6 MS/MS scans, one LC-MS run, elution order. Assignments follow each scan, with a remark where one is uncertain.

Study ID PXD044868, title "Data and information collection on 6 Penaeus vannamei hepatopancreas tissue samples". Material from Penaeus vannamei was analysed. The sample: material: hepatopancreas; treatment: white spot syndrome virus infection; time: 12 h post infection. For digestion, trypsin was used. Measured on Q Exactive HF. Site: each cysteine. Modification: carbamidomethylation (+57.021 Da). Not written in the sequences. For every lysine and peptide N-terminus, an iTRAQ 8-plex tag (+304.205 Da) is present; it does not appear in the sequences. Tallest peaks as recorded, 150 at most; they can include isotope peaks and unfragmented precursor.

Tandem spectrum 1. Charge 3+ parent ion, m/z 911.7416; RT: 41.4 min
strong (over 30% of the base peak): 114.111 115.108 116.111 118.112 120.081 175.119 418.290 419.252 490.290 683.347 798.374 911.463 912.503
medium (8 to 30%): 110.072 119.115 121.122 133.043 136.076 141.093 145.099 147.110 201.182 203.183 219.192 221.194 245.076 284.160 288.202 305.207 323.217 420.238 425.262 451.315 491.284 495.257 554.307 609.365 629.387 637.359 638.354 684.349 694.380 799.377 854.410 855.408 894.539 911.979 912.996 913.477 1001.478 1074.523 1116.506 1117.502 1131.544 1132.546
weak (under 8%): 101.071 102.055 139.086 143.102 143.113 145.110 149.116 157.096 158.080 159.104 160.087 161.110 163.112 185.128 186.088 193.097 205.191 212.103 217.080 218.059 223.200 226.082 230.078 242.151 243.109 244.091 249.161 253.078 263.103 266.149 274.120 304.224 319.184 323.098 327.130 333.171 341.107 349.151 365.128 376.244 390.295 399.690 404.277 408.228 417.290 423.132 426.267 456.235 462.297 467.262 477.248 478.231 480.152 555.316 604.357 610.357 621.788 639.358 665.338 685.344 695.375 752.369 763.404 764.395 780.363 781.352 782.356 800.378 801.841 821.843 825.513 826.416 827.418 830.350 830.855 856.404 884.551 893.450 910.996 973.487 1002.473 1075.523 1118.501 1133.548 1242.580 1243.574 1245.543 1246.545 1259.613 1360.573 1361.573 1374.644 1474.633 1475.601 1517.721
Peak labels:
101.071 → imm Q
102.055 → imm E
110.072 → imm H
114.111 → tag reporter
115.108 → tag reporter
116.111 → tag reporter
118.112 → tag reporter
119.115 → tag reporter
121.122 → tag reporter
133.043 → imm C(cam)
136.076 → imm Y
175.119 → y1
186.088 → internal QG
217.080 → internal DE-CO
218.059 → internal GC
230.078 → internal N(deam)N
243.109 → internal NQ
245.076 → internal DE
263.103 → internal FD
288.202 → y2
333.171 → y5-H2O++
349.151 → internal QGY
365.128 → internal FGC
399.690 → y6++
408.228 → y3-NH3
419.252 → b1
423.132 → internal CFD
425.262 → y3
426.267 → y3 iso1
456.235 → y7++
462.297 → a2
480.152 → internal GCFD
490.290 → b2
554.307 → y4
609.365 → a3
621.788 → y10-NH3++
637.359 → b3
665.338 → y5-H2O
683.347 → y5
684.349 → y5 iso1
694.380 → b4
780.363 → y6-H2O
781.352 → y6-NH3
782.356 → y6-NH3 iso1
798.374 → y6
799.377 → y6 iso1
800.378 → y6 iso2
826.416 → a5
827.418 → a5 iso1
854.410 → b5
855.408 → b5 iso1
856.404 → b5 iso2
893.450 → y7-H2O
973.487 → a6
1001.478 → b6
1002.473 → b6 iso1
1074.523 → y8
1075.523 → y8 iso1
1116.506 → b7
1117.502 → b7 iso1
1118.501 → b7 iso2
1131.544 → y9
1132.546 → y9 iso1
1133.548 → y9 iso2
1242.580 → y10-NH3
1243.574 → y10-NH3 iso1
1245.543 → b8
1246.545 → b8 iso1
1259.613 → y10
1360.573 → b9
1361.573 → b9 iso1
1474.633 → b10
Best hit: NAFGCFDEN(deam)NQGYIN(deam)EEHLR (confidence 0.90); NAFGCFDENN(deam)QGYIN(deam)EEHLR (confidence 0.10)
Elemental formula: C110[13C]7H169N32[15N]O41S
Backbone bonds with an ion: 19 of 19
Source protein: Putative myosin regulatory light chain 2 smooth muscle (C7M84_016912, A0A423SLL0)
Position in protein: 105-124
Protein's organism: Penaeus vannamei

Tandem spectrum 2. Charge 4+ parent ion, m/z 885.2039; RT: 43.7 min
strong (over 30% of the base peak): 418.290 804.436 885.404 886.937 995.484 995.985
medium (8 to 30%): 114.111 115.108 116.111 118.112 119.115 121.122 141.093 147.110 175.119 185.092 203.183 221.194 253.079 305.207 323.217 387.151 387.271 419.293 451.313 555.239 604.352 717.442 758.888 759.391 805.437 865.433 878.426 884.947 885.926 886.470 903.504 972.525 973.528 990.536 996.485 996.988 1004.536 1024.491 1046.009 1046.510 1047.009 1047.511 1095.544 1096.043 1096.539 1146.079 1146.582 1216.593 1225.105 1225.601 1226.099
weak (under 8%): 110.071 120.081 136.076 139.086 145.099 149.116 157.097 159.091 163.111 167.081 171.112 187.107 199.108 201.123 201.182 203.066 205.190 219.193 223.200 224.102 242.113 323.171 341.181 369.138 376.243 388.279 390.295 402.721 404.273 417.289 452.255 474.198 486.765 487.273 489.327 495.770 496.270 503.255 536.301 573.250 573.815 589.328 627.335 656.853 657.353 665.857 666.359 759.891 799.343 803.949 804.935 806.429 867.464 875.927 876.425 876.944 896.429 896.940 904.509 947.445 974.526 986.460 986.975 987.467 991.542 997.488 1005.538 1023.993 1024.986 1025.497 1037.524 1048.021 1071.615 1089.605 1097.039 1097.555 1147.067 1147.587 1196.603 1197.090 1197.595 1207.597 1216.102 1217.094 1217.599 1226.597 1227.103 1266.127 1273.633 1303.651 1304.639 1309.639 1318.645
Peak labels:
114.111 → tag reporter
115.108 → tag reporter
116.111 → tag reporter
118.112 → tag reporter
119.115 → tag reporter
121.122 → tag reporter
157.097 → internal VG
159.091 → imm W
167.081 → internal PS-H2O
171.112 → internal GI
175.119 → y1
185.092 → internal PS
187.107 → internal VS
199.108 → internal TP
201.123 → internal TV
203.066 → internal SD
387.151 → internal PSSD
387.271 → y3
390.295 → a1
418.290 → b1
419.293 → b1 iso1
474.198 → internal PTGW(diox)
573.250 → internal PSSDVS
589.328 → y5
758.888 → y15++
759.391 → y15++ iso1
759.891 → y15++ iso2
804.436 → b5
805.437 → b5 iso1
896.429 → y17++
903.504 → b6
904.509 → b6 iso1
972.525 → b7-H2O
973.528 → b7-H2O iso1
974.526 → b7-H2O iso2
986.975 → y19-NH3++
990.536 → b7
991.542 → b7 iso1
995.484 → y19++
995.985 → y19++ iso1
996.485 → y19++ iso2
996.988 → y19++ iso3
1004.536 → y10
1005.538 → y10 iso1
1046.009 → y20++
1046.510 → y20++ iso1
1047.009 → y20++ iso2
1047.511 → y20++ iso3
1071.615 → b8-H2O
1089.605 → b8
1095.544 → y21++
1096.043 → y21++ iso1
1096.539 → y21++ iso2
1097.039 → y21++ iso3
1146.079 → y22++
1146.582 → y22++ iso1
1196.603 → y23++
1216.102 → y24-H2O++
1216.593 → y24-H2O++ iso1
1217.094 → y24-H2O++ iso2
1217.599 → y24-H2O++ iso3
1225.105 → y24++
1225.601 → y24++ iso1
1226.099 → y24++ iso2
1226.597 → y24++ iso3
1266.127 → y25-NH3++
1303.651 → y13
1309.639 → y26-NH3++
Best hit: LPSSDVSVGTTVTPTGW(diox)GRPSDSASGISDVLR (confidence 0.85)
Elemental formula: C143[13C]7H245N42[15N]O55
Backbone bonds with an ion: 17 of 31

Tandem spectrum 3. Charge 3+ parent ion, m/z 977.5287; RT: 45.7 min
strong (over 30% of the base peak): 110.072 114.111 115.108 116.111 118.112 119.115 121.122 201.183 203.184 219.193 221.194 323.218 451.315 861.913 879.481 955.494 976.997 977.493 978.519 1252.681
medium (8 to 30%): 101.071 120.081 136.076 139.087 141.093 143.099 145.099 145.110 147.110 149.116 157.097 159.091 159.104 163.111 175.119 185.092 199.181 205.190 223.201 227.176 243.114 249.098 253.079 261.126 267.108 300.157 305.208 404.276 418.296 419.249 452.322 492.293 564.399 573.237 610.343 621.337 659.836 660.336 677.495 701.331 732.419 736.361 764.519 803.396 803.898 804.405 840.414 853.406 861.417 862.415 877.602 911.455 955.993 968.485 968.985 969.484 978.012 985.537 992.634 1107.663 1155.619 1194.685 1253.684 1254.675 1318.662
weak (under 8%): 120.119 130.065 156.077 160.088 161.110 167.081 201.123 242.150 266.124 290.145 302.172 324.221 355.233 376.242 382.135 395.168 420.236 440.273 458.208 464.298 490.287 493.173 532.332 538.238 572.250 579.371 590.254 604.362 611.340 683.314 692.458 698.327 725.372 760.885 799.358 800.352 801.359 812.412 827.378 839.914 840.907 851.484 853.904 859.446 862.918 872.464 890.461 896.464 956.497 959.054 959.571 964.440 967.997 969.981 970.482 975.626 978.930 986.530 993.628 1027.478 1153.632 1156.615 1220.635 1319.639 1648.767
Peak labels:
101.071 → imm Q
110.072 → imm H
114.111 → tag reporter
115.108 → tag reporter
116.111 → tag reporter
118.112 → tag reporter
119.115 → tag reporter
120.119 → tag reporter
121.122 → tag reporter
136.076 → imm Y
418.296 → b1
451.315 → y1
452.322 → y1 iso1
564.399 → y2
659.836 → b8++
660.336 → b8++ iso1
677.495 → y3
764.519 → y4
803.396 → b11-H2O++
803.898 → b11-H2O++ iso1
804.405 → b11-H2O++ iso2
812.412 → b11++
877.602 → y5
992.634 → y6
1027.478 → b15++
1107.663 → y7
1194.685 → y8
1318.662 → b8
Best hit: IIQHEDYN(deam)GFTISN(deam)DISLLK (confidence 0.45); IIQHEDYN(deam)GFTLSN(deam)DISLLK (confidence 0.45)

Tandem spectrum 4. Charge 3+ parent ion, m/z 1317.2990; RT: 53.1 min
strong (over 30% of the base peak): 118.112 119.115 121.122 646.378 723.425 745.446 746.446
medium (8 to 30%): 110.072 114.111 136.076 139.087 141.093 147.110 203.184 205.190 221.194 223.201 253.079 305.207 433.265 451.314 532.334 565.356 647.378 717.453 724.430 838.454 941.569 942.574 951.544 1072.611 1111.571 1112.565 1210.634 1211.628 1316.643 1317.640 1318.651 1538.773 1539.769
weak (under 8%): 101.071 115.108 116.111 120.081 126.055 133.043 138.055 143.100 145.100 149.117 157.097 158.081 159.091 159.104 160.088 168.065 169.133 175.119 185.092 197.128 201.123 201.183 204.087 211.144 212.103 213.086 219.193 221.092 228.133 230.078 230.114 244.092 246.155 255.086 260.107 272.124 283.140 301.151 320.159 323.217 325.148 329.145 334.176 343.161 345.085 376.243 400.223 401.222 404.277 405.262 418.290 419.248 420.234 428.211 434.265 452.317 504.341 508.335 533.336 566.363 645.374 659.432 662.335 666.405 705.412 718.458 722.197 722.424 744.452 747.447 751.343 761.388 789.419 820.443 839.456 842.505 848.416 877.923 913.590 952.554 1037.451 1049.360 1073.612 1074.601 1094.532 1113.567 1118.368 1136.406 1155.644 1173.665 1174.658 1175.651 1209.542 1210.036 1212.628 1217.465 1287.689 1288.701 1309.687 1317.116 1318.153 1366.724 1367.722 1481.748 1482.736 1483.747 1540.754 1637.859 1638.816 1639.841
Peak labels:
101.071 → imm Q
114.111 → tag reporter
115.108 → tag reporter
116.111 → tag reporter
118.112 → tag reporter
119.115 → tag reporter
121.122 → tag reporter
133.043 → imm C(cam)
136.076 → imm Y
157.097 → internal VG
169.133 → internal VP-CO
197.128 → internal VP
221.092 → internal YG
230.078 → internal GDG
246.155 → y2-NH3++
260.107 → internal VC
272.124 → internal VGD
320.159 → internal VYG
329.145 → internal VGDG
334.176 → internal YGI
433.265 → b1
434.265 → b1 iso1
451.314 → y1
452.317 → y1 iso1
504.341 → a2
508.335 → y2
532.334 → b2
533.336 → b2 iso1
565.356 → y3
566.363 → y3 iso1
646.378 → b3
647.378 → b3 iso1
666.405 → y4
705.412 → y5-H2O
717.453 → a4
718.458 → a4 iso1
723.425 → y5
724.430 → y5 iso1
745.446 → b4
746.446 → b4 iso1
747.447 → b4 iso2
761.388 → y13-NH3++
820.443 → y6-H2O
838.454 → y6
839.456 → y6 iso1
842.505 → b5
941.569 → b6
942.574 → b6 iso1
951.544 → y7
952.554 → y7 iso1
1072.611 → b7
1073.612 → b7 iso1
1094.532 → y8-NH3
1111.571 → y8
1112.565 → y8 iso1
1113.567 → y8 iso2
1155.644 → b8-H2O
1173.665 → b8
1210.634 → y9
1211.628 → y9 iso1
1212.628 → y9 iso2
1288.701 → b9
1309.687 → y10
1366.724 → y11
1367.722 → y11 iso1
1481.748 → y12
1538.773 → y13
1539.769 → y13 iso1
1637.859 → y14
Best hit: QVNVPVMTN(deam)N(deam)DCDSVYGIVGDGVVCIDGTGGK (confidence 0.35); QVNVPVMTNN(deam)DCDSVYGIVGDGVVCIDGTGGK via the M+1 peak (confidence 0.30); QVNVPVMTN(deam)NDCDSVYGIVGDGVVCIDGTGGK via the M+1 peak (confidence 0.20)
Source protein: chymotrypsin (chymotrypsin A, O18487)
Position in protein: 185-216
Protein's organism: Penaeus vannamei

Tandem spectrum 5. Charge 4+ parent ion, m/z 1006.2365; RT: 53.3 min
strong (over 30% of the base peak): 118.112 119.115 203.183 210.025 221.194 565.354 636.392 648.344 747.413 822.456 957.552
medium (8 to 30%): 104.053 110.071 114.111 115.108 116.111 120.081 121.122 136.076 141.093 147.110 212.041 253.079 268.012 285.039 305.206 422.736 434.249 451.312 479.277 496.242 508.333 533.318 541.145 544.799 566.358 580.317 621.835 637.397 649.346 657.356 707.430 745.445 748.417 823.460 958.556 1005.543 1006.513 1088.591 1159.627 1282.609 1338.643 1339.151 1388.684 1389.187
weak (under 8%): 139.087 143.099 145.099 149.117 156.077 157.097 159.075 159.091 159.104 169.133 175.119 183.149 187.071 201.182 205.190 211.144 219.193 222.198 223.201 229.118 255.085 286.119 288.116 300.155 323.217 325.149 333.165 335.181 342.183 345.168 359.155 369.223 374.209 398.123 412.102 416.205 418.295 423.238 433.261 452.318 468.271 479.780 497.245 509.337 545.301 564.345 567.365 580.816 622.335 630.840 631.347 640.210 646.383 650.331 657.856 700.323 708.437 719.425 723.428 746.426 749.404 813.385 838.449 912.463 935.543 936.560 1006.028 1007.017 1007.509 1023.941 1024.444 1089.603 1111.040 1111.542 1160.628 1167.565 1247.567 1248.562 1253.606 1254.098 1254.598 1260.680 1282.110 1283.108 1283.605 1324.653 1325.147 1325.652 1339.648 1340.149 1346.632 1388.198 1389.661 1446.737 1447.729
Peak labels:
104.053 → imm M
114.111 → tag reporter
115.108 → tag reporter
116.111 → tag reporter
118.112 → tag reporter
119.115 → tag reporter
121.122 → tag reporter
136.076 → imm Y
434.249 → b1
451.312 → y1
452.318 → y1 iso1
508.333 → y2
509.337 → y2 iso1
533.318 → b2
565.354 → y3
566.358 → y3 iso1
567.365 → y3 iso2
648.344 → b3
649.346 → b3 iso1
747.413 → b4
748.417 → b4 iso1
957.552 → b6
958.556 → b6 iso1
Best hit: Q(deam)VDVPIM(ox)TNDDCNAVYGIVGN(deam)GVVCIDSEGGK (confidence 0.55); Q(deam)VDVPIM(ox)TN(deam)DDCNAVYGIVGNGVVCIDSEGGK (confidence 0.15); Q(deam)VDVPIM(ox)TNDDCN(deam)AVYGIVGNGVVCIDSEGGK (confidence 0.10); Q(deam)VDVPIM(ox)TNDDCNAVYGIVGNGVVCIDSEGGK via the M+1 peak (confidence 0.10)
Source protein: chymotrypsin (chymotrypsin B, O18488)
Position in protein: 179-210
Protein's organism: Penaeus vannamei

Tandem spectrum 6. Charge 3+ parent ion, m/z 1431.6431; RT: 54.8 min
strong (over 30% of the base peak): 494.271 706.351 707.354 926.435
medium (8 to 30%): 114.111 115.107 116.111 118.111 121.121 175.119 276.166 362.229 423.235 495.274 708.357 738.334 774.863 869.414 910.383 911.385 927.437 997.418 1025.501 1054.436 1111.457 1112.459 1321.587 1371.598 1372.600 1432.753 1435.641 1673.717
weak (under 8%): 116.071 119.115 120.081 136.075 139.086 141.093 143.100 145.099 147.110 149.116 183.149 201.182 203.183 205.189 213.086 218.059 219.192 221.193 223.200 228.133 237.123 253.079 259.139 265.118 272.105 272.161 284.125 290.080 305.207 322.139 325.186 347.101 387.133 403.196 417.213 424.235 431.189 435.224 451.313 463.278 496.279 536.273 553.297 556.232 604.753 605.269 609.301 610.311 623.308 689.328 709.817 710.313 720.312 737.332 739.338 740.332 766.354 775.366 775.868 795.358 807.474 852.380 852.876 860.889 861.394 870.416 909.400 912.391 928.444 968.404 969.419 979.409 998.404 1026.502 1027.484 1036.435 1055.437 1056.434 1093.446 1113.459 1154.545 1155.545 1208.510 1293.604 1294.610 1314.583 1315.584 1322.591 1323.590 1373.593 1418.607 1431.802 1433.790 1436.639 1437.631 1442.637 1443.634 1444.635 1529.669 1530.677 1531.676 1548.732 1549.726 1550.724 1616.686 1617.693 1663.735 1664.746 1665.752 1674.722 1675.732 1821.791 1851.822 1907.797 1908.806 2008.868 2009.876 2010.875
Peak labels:
114.111 → tag reporter
115.107 → tag reporter
116.111 → tag reporter
118.111 → tag reporter
119.115 → tag reporter
121.121 → tag reporter
136.075 → imm Y
175.119 → y1
213.086 → internal PD
218.059 → internal GC
228.133 → internal LN
237.123 → internal TY-CO
259.139 → y2-NH3
265.118 → internal TY
272.161 → internal GIT
276.166 → y2
284.125 → internal PDA
290.080 → internal CE
322.139 → internal TYG
325.186 → internal PLN
347.101 → internal GCE
362.229 → b1
417.213 → internal VGYP
423.235 → y3
424.235 → y3 iso1
431.189 → internal PDAF
435.224 → internal TYGI
463.278 → b2
494.271 → y4
495.274 → y4 iso1
496.279 → y4 iso2
609.301 → y5
623.308 → b3
689.328 → y6-NH3
706.351 → y6
707.354 → y6 iso1
708.357 → y6 iso2
738.334 → b4
739.338 → b4 iso1
795.358 → b5
852.380 → y7-NH3
869.414 → y7
870.416 → y7 iso1
909.400 → y8-NH3
910.383 → b6
911.385 → b6 iso1
912.391 → b6 iso2
926.435 → y8
927.437 → y8 iso1
928.444 → y8 iso2
969.419 → a7
979.409 → b7-H2O
997.418 → b7
1025.501 → y9
1026.502 → y9 iso1
1036.435 → b8-H2O
1054.436 → b8
1055.437 → b8 iso1
1056.434 → b8 iso2
1093.446 → b9-H2O
1111.457 → b9
1112.459 → b9 iso1
1113.459 → b9 iso2
1154.545 → y10
1155.545 → y10 iso1
1208.510 → b10
1293.604 → a11
1294.610 → a11 iso1
1314.583 → y11
1315.584 → y11 iso1
1321.587 → b11
1322.591 → b11 iso1
1323.590 → b11 iso2
1371.598 → y12
1372.600 → y12 iso1
1373.593 → y12 iso2
1418.607 → b12-NH3
1435.641 → b12
1436.639 → b12 iso1
1437.631 → b12 iso2
1442.637 → y13
1443.634 → y13 iso1
1444.635 → y13 iso2
1529.669 → y14
1530.677 → y14 iso1
1531.676 → y14 iso2
1548.732 → b13
1549.726 → b13 iso1
1550.724 → b13 iso2
1616.686 → y15
1617.693 → y15 iso1
1673.717 → y16
1674.722 → y16 iso1
1675.732 → y16 iso2
1907.797 → y18
1908.806 → y18 iso1
2008.868 → y19
2009.876 → y19 iso1
2010.875 → y19 iso2
Best hit: GTCN(deam)GDSGGPLNLNGMTYGITSFGSSAGCEVGYPDAFTR (confidence 0.99)
Elemental formula: C174[13C]7H274N49[15N]O65S3
Backbone bonds with an ion: 31 of 38
Source protein: Chymotrypsin BII (P36178)
Position in protein: 217-255
Protein's organism: Penaeus vannamei